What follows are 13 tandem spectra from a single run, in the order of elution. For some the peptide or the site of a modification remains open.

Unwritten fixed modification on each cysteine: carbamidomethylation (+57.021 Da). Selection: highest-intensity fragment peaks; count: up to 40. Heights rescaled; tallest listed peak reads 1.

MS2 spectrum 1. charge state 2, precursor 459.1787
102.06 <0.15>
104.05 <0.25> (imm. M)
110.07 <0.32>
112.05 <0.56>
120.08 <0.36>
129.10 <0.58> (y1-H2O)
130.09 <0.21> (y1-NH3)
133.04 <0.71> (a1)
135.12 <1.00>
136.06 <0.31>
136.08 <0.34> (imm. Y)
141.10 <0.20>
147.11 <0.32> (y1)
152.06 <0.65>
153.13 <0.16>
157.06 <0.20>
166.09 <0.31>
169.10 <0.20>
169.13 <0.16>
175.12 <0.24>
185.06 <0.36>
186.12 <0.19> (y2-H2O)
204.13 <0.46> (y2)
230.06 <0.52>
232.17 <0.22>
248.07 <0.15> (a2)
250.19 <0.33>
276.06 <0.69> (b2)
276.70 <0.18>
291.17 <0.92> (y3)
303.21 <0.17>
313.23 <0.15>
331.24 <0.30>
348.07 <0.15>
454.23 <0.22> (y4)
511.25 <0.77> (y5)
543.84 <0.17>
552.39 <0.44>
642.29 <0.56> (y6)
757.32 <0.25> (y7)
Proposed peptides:
- CDMGYSGK (99%)
Calculated mass: 916.3419 Da; Error: +1.0 ppm; Intensity explained: 46%; Backbone bonds with an ion: 7 of 7; Protein: Fibrillin-1 (Fbn1, Q61554); Residues: 1309-1316; Taxon: Mus musculus

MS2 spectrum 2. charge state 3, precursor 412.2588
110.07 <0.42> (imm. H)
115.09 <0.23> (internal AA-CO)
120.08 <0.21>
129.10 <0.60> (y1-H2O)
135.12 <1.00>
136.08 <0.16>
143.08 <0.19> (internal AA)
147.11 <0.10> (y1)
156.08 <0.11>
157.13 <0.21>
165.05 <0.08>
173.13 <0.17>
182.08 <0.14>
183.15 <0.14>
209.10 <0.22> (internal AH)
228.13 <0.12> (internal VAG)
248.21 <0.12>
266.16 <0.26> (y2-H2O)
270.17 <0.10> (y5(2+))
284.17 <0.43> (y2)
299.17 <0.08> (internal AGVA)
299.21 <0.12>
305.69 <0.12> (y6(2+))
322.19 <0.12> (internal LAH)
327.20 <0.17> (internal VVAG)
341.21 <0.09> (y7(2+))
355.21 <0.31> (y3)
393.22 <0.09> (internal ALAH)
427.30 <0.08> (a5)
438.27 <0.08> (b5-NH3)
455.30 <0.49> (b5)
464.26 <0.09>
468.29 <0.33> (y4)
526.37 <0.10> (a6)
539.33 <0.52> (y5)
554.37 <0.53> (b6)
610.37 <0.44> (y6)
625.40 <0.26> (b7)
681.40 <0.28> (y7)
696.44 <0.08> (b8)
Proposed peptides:
- KVVAGVAAALAHK (99%)
Calculated mass: 1233.7557 Da; Error: -0.9 ppm; Intensity explained: 73%; Backbone bonds with an ion: 8 of 12

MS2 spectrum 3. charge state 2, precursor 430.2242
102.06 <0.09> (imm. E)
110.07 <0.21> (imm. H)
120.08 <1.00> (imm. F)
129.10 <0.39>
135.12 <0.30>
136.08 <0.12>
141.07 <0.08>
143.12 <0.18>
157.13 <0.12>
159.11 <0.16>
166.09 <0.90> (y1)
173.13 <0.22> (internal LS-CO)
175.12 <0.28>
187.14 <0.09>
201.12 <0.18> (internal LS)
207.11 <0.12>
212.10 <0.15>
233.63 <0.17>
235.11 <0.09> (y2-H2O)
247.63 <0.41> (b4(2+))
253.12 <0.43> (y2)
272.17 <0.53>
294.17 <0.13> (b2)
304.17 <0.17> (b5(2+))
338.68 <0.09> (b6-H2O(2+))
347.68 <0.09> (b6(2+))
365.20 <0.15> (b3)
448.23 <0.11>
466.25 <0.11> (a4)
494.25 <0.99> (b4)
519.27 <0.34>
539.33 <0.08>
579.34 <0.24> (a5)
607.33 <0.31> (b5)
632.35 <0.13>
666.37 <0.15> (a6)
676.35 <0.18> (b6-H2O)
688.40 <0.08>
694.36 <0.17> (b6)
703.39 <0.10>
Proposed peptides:
- RHAELSF (95%)
Calculated mass: 858.4348 Da; Error: -1.1 ppm; Intensity explained: 64%; Backbone bonds with an ion: 5 of 6; Protein: Collagen alpha-2(VI) chain (Col6a2, Q02788); Residues: 953-959; Taxon: Mus musculus

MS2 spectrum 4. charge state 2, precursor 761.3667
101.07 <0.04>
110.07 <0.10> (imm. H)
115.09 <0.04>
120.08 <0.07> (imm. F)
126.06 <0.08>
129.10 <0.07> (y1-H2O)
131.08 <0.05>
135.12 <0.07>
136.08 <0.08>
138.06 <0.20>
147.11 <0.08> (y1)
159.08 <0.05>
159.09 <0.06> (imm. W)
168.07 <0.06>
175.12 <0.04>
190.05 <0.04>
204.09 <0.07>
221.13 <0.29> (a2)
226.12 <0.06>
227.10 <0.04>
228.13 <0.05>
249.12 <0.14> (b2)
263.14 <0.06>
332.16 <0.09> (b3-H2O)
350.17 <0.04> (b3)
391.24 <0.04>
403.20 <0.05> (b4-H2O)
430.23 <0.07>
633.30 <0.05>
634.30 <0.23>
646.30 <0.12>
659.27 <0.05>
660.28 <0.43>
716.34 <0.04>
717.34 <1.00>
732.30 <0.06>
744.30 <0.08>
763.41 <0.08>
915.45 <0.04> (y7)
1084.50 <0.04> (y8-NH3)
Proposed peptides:
- TFTAWCN(deam)SHLRK (20%)
- TFTAWCNSHLR(cit)K (15%)
Positional isomers that this scan does not fully resolve.

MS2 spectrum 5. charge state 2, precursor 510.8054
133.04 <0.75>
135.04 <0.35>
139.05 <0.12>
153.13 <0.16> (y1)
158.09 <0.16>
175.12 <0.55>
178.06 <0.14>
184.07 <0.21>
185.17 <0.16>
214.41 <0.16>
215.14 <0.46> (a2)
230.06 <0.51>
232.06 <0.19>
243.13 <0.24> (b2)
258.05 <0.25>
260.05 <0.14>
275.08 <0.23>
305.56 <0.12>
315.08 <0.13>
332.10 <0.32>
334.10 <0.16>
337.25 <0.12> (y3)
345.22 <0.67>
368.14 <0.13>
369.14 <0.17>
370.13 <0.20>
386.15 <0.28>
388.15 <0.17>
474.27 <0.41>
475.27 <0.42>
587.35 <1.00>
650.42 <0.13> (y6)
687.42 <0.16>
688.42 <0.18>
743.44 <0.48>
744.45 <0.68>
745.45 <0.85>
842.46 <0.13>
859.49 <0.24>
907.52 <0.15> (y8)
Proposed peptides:
- IEQELAAIK(+6) (65%)

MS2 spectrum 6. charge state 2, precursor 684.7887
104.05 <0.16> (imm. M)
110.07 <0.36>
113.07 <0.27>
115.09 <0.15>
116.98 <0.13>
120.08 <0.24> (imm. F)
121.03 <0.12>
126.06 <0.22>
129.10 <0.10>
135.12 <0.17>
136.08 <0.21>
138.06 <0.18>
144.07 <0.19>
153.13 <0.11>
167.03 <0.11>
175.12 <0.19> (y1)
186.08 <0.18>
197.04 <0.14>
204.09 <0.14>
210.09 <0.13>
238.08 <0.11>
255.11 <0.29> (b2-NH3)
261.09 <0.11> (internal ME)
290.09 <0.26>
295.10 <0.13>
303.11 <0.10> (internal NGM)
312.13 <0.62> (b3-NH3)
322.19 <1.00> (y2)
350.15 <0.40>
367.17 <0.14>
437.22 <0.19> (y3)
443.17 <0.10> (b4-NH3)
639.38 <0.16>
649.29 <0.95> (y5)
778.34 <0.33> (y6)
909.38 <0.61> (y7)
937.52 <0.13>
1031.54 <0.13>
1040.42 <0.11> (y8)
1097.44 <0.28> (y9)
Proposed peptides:
- R(cit)NGMMEPDDFR (99%)
Calculated mass: 1367.5598 Da; Error: +2.2 ppm; Intensity explained: 55%; Backbone bonds with an ion: 8 of 10; Protein: Alpha-actinin-3 (Actn3, O88990); Residues: 775-785; Taxon: Mus musculus

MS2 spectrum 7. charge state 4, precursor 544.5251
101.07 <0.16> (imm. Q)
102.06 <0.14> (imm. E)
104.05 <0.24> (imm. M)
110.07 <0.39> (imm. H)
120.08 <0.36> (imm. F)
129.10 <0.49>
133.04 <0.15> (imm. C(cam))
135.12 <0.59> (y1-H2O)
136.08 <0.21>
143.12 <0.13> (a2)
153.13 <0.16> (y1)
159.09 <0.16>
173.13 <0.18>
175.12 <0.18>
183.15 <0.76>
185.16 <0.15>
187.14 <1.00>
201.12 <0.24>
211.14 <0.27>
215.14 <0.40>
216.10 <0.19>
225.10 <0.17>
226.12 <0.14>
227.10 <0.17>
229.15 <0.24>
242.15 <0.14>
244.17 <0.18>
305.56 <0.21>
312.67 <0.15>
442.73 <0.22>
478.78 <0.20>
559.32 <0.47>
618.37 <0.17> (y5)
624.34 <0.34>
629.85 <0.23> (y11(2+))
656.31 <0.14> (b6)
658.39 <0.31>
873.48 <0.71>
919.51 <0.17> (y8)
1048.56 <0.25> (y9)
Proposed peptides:
- VAHSFNCTPIEGMLSHQLK(+6) (90%)
Calculated mass: 2174.0708 Da; Error: +0.2 ppm; Intensity explained: 29%; Backbone bonds with an ion: 6 of 18; Protein: Proliferation-associated protein 2G4 (Pa2g4, P50580); Residues: 173-191; Taxon: Mus musculus

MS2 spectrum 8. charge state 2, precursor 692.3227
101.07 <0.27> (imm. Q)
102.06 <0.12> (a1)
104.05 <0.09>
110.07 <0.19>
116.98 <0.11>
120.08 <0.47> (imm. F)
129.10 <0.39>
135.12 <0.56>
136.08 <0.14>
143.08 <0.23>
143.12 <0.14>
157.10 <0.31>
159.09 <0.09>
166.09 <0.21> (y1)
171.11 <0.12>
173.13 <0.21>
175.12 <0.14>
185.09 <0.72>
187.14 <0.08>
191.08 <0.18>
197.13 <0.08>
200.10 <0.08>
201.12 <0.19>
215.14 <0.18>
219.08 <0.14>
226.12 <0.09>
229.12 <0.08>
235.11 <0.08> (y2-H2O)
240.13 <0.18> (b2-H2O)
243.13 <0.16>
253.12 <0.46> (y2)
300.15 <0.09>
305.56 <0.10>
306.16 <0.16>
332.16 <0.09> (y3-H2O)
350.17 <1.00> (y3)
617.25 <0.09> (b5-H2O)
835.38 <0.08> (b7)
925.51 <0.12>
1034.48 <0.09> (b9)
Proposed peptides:
- EKDFDSLAQPSF (80%)

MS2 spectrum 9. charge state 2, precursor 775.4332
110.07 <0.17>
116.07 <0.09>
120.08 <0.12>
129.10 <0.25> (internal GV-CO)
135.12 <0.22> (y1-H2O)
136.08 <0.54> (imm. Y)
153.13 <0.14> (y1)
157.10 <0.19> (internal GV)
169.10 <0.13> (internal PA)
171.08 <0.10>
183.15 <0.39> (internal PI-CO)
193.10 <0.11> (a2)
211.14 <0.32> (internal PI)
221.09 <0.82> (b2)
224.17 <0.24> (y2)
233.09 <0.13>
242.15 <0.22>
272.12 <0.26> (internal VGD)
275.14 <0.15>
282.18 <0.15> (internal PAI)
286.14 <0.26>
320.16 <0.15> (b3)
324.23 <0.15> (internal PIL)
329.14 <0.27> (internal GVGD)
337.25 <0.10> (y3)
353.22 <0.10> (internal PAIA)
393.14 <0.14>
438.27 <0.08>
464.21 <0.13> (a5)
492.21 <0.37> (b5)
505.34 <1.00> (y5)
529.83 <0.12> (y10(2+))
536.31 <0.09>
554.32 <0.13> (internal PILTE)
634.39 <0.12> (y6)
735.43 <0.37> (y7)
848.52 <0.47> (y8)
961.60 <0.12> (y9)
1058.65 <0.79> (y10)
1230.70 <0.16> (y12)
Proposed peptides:
- YGVGDPILTEPAIAK(+6) (99%)
Calculated mass: 1548.8495 Da; Error: +1.5 ppm; Intensity explained: 84%; Backbone bonds with an ion: 11 of 14; Protein: Titin (Ttn, A2ASS6); Residues: 21257-21271; Taxon: Mus musculus

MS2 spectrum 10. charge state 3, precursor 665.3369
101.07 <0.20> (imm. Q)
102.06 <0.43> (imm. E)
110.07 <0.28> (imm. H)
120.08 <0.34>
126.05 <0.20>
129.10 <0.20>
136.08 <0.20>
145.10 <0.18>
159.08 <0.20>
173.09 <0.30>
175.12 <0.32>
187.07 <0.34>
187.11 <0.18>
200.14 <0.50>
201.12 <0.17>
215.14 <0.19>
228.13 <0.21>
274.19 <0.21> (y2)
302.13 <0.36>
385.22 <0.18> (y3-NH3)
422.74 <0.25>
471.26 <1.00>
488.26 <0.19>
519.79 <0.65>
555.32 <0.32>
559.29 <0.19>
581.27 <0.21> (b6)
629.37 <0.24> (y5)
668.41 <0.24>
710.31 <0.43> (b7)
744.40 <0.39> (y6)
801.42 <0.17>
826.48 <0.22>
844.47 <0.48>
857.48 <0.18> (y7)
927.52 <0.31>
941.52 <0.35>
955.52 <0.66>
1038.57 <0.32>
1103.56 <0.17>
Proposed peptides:
- HADSVAELGEQIDNLQRV (90%)
Calculated mass: 1992.9865 Da; Error: +1.2 ppm; Intensity explained: 23%; Backbone bonds with an ion: 6 of 17

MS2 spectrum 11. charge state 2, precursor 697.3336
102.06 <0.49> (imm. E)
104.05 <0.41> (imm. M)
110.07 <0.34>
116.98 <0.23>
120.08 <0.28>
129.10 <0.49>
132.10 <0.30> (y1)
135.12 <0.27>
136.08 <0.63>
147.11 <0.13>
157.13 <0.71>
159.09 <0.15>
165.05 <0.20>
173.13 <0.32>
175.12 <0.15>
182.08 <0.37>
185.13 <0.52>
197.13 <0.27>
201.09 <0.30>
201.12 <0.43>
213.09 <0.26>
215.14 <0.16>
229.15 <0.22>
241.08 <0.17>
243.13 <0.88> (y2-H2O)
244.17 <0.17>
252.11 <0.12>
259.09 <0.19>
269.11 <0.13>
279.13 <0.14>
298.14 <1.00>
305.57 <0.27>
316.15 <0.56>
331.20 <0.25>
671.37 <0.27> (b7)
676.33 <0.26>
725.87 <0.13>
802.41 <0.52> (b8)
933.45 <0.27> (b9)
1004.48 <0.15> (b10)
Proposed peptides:
- KAITDAAMMAEEL (80%)

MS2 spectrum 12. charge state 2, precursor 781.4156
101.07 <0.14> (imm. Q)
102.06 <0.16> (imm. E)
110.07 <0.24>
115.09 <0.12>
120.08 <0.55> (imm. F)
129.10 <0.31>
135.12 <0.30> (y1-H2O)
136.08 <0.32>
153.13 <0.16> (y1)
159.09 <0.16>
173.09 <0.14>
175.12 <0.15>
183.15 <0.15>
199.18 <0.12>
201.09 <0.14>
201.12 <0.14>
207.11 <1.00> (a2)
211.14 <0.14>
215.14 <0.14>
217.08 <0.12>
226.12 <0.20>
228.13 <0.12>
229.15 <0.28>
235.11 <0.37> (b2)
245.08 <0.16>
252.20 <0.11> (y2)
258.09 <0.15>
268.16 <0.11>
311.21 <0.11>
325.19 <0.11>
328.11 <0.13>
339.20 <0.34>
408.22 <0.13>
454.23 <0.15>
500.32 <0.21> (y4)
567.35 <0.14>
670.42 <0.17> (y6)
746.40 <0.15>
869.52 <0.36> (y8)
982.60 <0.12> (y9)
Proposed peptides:
- SFEDTIAQGITFVK(+6) (99%)
Calculated mass: 1560.8131 Da; Error: +2.3 ppm; Intensity explained: 44%; Backbone bonds with an ion: 7 of 13; Protein: Thioredoxin domain-containing protein 5 (Txndc5, Q91W90); Residues: 316-329; Taxon: Mus musculus

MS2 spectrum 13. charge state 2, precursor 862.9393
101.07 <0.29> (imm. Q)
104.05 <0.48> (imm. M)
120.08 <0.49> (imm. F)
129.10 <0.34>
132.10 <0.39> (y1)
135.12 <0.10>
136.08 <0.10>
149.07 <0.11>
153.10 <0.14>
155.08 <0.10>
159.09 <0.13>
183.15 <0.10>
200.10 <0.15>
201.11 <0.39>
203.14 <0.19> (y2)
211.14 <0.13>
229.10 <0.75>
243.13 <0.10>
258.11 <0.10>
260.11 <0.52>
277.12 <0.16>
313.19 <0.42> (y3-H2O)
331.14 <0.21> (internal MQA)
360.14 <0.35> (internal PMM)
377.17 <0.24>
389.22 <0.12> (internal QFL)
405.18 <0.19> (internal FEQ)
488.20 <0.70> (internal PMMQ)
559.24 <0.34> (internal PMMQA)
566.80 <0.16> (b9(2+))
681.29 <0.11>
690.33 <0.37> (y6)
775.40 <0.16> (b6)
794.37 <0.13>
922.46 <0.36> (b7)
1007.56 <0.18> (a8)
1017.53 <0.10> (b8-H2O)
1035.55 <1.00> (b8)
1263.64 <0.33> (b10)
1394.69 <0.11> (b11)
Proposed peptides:
- KIEFEQFLPMMQAI (99%)
Calculated mass: 1723.8677 Da; Error: -2.1 ppm; Intensity explained: 64%; Backbone bonds with an ion: 8 of 13; Protein: Myosin light chain 1/3, skeletal muscle isoform (Myl1, P05977); Residues: 101-114; Taxon: Mus musculus

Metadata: In terms of species, the sample is from Mus musculus. Sample conditions: treatment: pulsed SILAC heavy lysine diet. The sample was digested using trypsin. The fragments were produced by HCD.